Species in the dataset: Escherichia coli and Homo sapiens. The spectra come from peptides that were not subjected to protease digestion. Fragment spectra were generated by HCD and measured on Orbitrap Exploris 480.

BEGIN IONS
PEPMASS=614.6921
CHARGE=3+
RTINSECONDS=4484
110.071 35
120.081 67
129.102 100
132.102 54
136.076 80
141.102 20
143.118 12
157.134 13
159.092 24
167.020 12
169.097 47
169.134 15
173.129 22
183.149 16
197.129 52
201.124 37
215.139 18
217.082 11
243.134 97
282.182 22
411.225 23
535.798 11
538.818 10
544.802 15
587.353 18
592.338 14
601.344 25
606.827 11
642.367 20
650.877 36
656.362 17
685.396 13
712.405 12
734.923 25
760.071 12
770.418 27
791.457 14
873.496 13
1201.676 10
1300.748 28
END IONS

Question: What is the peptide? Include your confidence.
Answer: SEKKISSIQSIVPALEI
Probability: 99%

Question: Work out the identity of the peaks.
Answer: 132.102 (y1), 217.082 (b2), 243.134 (y2-H2O), 282.182 (internal PAL), 411.225 (internal PALE), 535.798 (b10-H2O²⁺), 544.802 (b10²⁺), 592.338 (b11-H2O²⁺), 601.344 (b11²⁺), 642.367 (b12-NH3²⁺), 650.877 (b12²⁺), 656.362 (b6-NH3), 734.923 (b14²⁺), 791.457 (b15²⁺), 873.496 (b8), 1201.676 (b11), 1300.748 (b12)

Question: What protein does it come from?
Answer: 60 kDa heat shock protein, mitochondrial (HSPD1, P10809, Homo sapiens), residues 247 to 263.

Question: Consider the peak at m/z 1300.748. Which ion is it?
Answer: Peak m/z 1300.748 -> b12: the first 12 residues (SEKKISSIQSIV), charge 1+.